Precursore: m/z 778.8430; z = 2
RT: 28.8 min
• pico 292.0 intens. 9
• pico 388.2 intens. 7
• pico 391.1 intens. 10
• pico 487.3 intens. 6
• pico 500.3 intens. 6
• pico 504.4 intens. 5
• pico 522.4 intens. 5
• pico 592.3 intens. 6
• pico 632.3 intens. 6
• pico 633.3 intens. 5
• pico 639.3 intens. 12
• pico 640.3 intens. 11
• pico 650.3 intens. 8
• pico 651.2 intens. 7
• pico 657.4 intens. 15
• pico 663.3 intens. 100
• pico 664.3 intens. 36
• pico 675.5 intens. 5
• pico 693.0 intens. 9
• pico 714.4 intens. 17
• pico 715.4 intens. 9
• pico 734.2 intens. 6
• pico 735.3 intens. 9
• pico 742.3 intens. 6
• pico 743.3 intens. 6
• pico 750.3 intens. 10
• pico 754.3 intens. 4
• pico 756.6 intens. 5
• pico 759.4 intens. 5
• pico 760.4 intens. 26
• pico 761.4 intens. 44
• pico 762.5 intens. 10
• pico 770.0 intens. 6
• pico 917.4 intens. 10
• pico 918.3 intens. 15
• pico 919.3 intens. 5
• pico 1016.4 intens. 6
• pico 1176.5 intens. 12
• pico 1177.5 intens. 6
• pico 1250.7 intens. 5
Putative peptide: TAAHC[Carbamidomethyl]VYDTYNNK (confidence 0.99)
PTMs: carbamidomethylation on C5; Theoretical neutral mass: 1555.6725 Da; Precursor mass error: -0.7 ppm; Backbone bonds with an ion: 7 of 12; Protein's organism: Thermaerobacillus caldiproteolyticus; Specificity: one end was not made by the enzyme; Residues whose order the peaks leave open: T1-A2, T9-K13
Peak annotations:
• pico 292.0 intens. 9 = unknown
• pico 388.2 intens. 7 = unknown
• pico 391.1 intens. 10 = unknown
• pico 487.3 intens. 6 = unknown
• pico 500.3 intens. 6 = unknown
• pico 504.4 intens. 5 = unknown
• pico 522.4 intens. 5 = unknown
• pico 592.3 intens. 6 = unknown
• pico 632.3 intens. 6 = unknown
• pico 633.3 intens. 5 = unknown
• pico 639.3 intens. 12 = y5
• pico 640.3 intens. 11 = unknown
• pico 650.3 intens. 8 = unknown
• pico 651.2 intens. 7 = unknown
• pico 657.4 intens. 15 = y10 2+
• pico 663.3 intens. 100 = unknown
• pico 664.3 intens. 36 = unknown
• pico 675.5 intens. 5 = unknown
• pico 693.0 intens. 9 = y11 2+
• pico 714.4 intens. 17 = unknown
• pico 715.4 intens. 9 = unknown
• pico 734.2 intens. 6 = unknown
• pico 735.3 intens. 9 = unknown
• pico 742.3 intens. 6 = unknown
• pico 743.3 intens. 6 = unknown
• pico 750.3 intens. 10 = unknown
• pico 754.3 intens. 4 = y6
• pico 756.6 intens. 5 = unknown
• pico 759.4 intens. 5 = unknown
• pico 760.4 intens. 26 = unknown
• pico 761.4 intens. 44 = unknown
• pico 762.5 intens. 10 = unknown
• pico 770.0 intens. 6 = prec-H2O 2+
• pico 917.4 intens. 10 = y7
• pico 918.3 intens. 15 = b8
• pico 919.3 intens. 5 = b8 iso1
• pico 1016.4 intens. 6 = y8
• pico 1176.5 intens. 12 = y9
• pico 1177.5 intens. 6 = y9 iso1
• pico 1250.7 intens. 5 = unknown

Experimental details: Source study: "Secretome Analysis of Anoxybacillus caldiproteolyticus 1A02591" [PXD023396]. Origin (species): Thermaerobacillus caldiproteolyticus. Peptides were generated by digestion with trypsin. Run on LTQ Orbitrap Elite, fragmented with CID. Fragment masses are of low resolution, good to about 0.5 m/z.